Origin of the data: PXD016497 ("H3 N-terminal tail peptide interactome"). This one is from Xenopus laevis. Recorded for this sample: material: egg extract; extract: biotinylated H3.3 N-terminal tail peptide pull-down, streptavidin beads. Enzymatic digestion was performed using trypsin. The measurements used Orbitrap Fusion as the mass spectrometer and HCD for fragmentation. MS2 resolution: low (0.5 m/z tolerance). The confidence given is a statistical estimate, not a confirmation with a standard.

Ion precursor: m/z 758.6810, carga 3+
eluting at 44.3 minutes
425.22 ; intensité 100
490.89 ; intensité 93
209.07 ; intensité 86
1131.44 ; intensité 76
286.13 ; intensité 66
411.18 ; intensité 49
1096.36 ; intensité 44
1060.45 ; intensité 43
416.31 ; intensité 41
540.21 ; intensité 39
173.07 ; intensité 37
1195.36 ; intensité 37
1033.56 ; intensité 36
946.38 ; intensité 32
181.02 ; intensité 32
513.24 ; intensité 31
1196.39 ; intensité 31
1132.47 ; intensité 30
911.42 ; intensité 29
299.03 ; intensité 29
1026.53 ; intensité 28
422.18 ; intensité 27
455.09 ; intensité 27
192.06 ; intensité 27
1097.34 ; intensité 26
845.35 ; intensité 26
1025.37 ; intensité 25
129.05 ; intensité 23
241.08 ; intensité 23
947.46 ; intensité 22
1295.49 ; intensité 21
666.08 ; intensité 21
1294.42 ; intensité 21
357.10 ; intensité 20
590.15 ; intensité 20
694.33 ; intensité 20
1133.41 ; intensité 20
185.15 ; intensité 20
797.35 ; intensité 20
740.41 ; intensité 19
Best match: AHSDLTSHMVVANNMEDFQK
Reliability: confident
Other contenders: none
Theoretical neutral mass: 2273.0205 Da
Precursor mass error: +0.3 ppm
Intensity explained: 59%
Backbone bonds with an ion: 12 of 19
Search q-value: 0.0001
From protein: Bifunctional glutamate/proline--tRNA ligase (eprs1.L, A0A8J1KP01)
Location: 1685-1704
Protein's organism: Xenopus laevis
Neutral mass: 2273.021 Da
Stretches of unproven order: A1-H2, S3-D4, L5-S7, E16-D17, F18-K20
Assigned peaks: 425.22 -> b8^2, 490.89 -> b9^2, 209.07 -> b2, 411.18 -> b4, 1096.36 -> y9, 540.21 -> b10^2, 1195.36 -> y10, 1033.56 -> y18^2, 181.02 -> a2, 513.24 -> y8^2, 1196.39 -> y10 isotope, 911.42 -> y7, 422.18 -> y3, 1097.34 -> y9 isotope, 1025.37 -> y8, 129.05 -> y1-H2O, 666.08 -> y5, 1294.42 -> y11, 357.10 -> b7^2, 590.15 -> b11^2, 694.33 -> b7-H2O, 797.35 -> y6